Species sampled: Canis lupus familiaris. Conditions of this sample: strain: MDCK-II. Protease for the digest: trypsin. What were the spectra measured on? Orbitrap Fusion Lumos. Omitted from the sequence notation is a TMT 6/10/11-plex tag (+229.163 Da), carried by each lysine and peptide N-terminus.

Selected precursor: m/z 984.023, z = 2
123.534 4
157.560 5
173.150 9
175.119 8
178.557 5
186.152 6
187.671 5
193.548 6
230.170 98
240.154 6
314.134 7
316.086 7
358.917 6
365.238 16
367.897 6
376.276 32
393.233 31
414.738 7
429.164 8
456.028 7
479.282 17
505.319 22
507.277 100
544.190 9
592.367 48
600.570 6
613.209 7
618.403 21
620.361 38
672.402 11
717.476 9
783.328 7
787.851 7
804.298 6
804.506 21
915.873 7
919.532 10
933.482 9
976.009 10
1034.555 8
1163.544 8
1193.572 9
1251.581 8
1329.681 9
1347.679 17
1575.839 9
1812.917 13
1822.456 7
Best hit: YNLPTDDDSVLEK (prob. 99%)
Modified residues: only the fixed ones; Theoretical neutral mass: 1966.0301 Da; Matched intensity: 73%; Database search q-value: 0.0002; From protein: Microtubule-associated protein (MAP4, A0A8C0P3H4); Protein's organism: Canis lupus; Order taken from the database: P4-D6
Annotated peaks:
b2	507.277
whole tag	230.170
a3	592.367
b3	620.361
y1	376.276
b1	393.233
y2	505.319
y3	618.403
y5	804.506
y10	1347.679
a2	479.282
a1	365.238
y6	919.532
y4	717.476
internal PTDDD	544.190
b6	933.482
y10-H2O	1329.681
b8	1163.544
y7	1034.555
internal PTDD	429.164
internal PTD	314.134